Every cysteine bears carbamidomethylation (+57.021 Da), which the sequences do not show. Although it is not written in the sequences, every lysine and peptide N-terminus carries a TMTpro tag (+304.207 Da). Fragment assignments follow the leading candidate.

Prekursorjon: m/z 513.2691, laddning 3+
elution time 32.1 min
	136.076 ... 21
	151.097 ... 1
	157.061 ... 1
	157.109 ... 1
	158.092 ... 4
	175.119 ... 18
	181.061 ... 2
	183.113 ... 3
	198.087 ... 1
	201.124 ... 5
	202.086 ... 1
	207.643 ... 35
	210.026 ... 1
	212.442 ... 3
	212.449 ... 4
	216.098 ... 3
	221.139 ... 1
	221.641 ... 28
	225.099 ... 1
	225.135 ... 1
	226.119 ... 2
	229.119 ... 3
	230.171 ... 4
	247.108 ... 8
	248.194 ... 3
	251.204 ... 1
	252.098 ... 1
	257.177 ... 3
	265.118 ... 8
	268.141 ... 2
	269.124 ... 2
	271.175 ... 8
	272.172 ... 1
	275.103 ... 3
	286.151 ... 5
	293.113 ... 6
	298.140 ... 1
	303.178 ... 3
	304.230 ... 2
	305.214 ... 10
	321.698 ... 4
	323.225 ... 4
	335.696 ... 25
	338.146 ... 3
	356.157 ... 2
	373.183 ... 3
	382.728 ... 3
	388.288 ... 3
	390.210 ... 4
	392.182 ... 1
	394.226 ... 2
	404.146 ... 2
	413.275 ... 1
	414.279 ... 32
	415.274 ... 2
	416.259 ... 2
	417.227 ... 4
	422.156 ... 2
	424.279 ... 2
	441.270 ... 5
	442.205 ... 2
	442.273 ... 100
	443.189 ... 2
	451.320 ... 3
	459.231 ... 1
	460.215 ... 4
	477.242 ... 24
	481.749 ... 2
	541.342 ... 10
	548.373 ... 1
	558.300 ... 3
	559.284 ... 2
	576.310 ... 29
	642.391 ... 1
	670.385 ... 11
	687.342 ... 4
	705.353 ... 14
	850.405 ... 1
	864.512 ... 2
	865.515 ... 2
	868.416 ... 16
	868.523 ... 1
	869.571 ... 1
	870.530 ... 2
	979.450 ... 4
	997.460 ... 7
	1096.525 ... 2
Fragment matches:
immonium Y: 136.076
y1-H2O: 157.109
y1-NH3: 158.092
y1: 175.119
internal-SQ-H2O: 198.087
internal-VE-CO: 201.124
internal-SQ: 216.098
b1^2+: 221.641
internal-VE: 229.119
internal-EY-CO: 265.118
b2^2+: 271.175
internal-EY-H2O: 275.103
y2-NH3: 286.151
internal-EY: 293.113
y2: 303.178
cleaved tag: 305.214
b3^2+: 335.696
y3-NH3: 373.183
y3: 390.210
internal-VEY: 392.182
internal-EYE-H2O: 404.146
a1: 414.279
b4^2+: 417.227
internal-EYE: 422.156
b1: 442.273
y4-H2O: 459.231
y4-NH3: 460.215
y4: 477.242
b5^2+: 481.749
b2: 541.342
y5-H2O: 558.300
y5-NH3: 559.284
y5: 576.310
a3: 642.391
b3: 670.385
y6-H2O: 687.342
y6: 705.353
y7-H2O: 850.405
y7: 868.416
y8-H2O: 979.450
y8: 997.460
y9: 1096.525
ID: HVEYEVSSQR
Conf.: confident
Molecular formula: C60[13C]7H105N17[15N]2O22
Mass error: -0.2 ppm
Bonds covered: 9 of 9
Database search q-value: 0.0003
Protein's organism: Mus musculus
Residues the ladder does not order: none

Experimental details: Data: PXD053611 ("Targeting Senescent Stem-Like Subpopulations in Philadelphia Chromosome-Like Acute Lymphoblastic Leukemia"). Organism of origin: Mus musculus. Recorded for this sample: run type: fraction series; material: leukemia cells from xenograft; health: CRLF2-rearranged Ph-like B-cell acute lymphoblastic leukemia; treatment: ruxolitinib in vivo; extract: TiO2 phosphopeptide enrichment; mixed channels: ruxolitinib 0, 3, 7, 28, 56 days in two xenograft models; fraction: 20. Proteins were digested with trypsin. Instrument: Q Exactive HF, HCD.